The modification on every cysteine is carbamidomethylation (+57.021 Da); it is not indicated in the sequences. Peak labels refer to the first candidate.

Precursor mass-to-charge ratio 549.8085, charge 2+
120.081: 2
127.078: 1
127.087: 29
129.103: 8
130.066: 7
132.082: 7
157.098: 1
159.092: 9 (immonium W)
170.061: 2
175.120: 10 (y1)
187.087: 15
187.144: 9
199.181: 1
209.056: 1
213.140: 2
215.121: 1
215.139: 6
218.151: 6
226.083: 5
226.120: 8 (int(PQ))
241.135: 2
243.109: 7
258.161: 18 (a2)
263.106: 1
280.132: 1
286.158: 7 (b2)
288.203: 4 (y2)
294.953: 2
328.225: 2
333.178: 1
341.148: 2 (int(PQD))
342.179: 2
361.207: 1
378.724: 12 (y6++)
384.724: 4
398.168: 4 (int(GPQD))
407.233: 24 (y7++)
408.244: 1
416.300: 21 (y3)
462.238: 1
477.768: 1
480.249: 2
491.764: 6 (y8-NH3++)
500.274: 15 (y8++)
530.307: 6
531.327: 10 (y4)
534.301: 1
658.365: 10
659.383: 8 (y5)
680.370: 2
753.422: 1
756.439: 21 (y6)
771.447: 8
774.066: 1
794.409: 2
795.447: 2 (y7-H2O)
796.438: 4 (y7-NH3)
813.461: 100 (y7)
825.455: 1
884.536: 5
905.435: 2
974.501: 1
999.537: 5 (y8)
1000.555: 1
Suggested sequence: VWGPQDKLR (99%)
Modifications: none
Molecular formula: C50H79N15O13
Mass error: +3.9 ppm
Explained intensity: 63%
Backbone bonds with an ion: 8 of 8
Precursor neutral mass: 1097.602 Da
Residues the ladder does not order: none

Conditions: The sample originates from Homo sapiens. The experiment used HCD for fragmentation.